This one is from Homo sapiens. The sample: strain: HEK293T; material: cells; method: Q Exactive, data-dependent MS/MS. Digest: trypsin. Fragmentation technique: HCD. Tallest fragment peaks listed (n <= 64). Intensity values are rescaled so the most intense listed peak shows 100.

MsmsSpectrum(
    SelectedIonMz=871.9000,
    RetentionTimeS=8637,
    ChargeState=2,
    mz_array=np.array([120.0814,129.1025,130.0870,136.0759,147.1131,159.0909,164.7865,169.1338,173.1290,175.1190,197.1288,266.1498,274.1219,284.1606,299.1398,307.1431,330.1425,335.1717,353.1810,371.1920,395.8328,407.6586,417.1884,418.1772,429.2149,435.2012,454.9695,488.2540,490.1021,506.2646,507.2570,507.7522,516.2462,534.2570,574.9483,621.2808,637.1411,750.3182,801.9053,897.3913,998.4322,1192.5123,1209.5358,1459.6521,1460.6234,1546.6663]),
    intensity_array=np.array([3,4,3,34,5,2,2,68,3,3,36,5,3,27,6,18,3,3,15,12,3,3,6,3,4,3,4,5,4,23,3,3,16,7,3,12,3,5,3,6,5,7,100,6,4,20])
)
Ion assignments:
| m/z | ion |
|---|---|
| 120.0814 | imm. F |
| 129.1025 | y1-H2O |
| 130.0870 | y1-NH3 |
| 136.0759 | imm. Y |
| 147.1131 | y1 |
| 159.0909 | imm. W |
| 169.1338 | a2 |
| 197.1288 | b2 |
| 266.1498 | b3-H2O |
| 284.1606 | b3 |
| 307.1431 | y2 |
| 353.1810 | b4-H2O |
| 371.1920 | b4 |
| 417.1884 | y3-H2O |
| 418.1772 | y3-NH3 |
| 435.2012 | y3 |
| 506.2646 | a5 |
| 516.2462 | b5-H2O |
| 534.2570 | b5 |
| 621.2808 | y4 |
| 750.3182 | y5 |
| 897.3913 | y6 |
| 998.4322 | y7 |
| 1192.5123 | y9-NH3 |
| 1209.5358 | y9 |
| 1546.6663 | y12 |
Potential peptides:
* PVSSYPNTFEWQC[+57.0215]K: 99%
PTMs: carbamidomethylation on C13 | Matched intensity: 86% | Source protein: Mitotic checkpoint serine/threonine-protein kinase BUB1 (BUB1, O43683) | Position in protein: 757-770 | Species: Homo sapiens | Precursor neutral mass: 1741.785 Da | Residues whose order the peaks leave open: P1-V2, P6-N7